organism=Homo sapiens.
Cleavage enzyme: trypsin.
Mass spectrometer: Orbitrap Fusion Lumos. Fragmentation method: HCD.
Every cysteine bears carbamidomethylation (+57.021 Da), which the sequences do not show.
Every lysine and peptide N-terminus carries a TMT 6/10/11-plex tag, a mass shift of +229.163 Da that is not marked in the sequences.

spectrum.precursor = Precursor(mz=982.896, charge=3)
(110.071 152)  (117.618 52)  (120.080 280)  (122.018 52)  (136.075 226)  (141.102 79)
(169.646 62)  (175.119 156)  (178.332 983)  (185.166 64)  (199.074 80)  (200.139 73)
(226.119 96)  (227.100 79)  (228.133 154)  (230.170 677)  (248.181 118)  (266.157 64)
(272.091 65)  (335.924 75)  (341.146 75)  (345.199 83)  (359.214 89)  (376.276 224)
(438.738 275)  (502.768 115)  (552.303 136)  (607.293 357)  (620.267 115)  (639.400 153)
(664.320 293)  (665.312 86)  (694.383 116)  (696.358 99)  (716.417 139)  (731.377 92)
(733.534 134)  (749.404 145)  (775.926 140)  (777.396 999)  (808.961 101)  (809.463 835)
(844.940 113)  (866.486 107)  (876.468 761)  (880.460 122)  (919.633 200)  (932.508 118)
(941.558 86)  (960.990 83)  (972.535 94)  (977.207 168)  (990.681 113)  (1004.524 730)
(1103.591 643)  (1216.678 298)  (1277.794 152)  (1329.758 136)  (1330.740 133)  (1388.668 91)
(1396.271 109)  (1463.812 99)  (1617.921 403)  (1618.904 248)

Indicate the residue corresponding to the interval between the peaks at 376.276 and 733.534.
They sit 357.258 apart, and that matches lysine (K) with a TMT 6/10/11-plex tag (residue mass 357.258).

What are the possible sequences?
1. DFDGLVQVIIPQDESAASVKK (99%)

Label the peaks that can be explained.
b5 = 777.396, y11(2+) = 809.463, b6 = 876.468, b7 = 1004.524, intact tag = 230.170, b8 = 1103.591, y11 = 1617.921, b3 = 607.293, b9 = 1216.678, b4 = 664.320, imm(F) = 120.080, y1 = 376.276, y4 = 919.633, int VQ = 228.133, y8(2+) = 639.400, y8 = 1277.794, a5 = 749.404, b10 = 1329.758, y2 = 733.534, y5 = 990.681, int PQ = 226.119, b1 = 345.199, int PQD = 341.146, int VQ-CO = 200.139

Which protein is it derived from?
Aspartate--tRNA ligase, mitochondrial (DARS2, Q6PI48), residues 85 to 105.

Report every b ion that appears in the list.
b1, b3, b4, b5, b6, b7, b8, b9 and b10.

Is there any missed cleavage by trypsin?
Yes; the enzyme missed 1, after K20.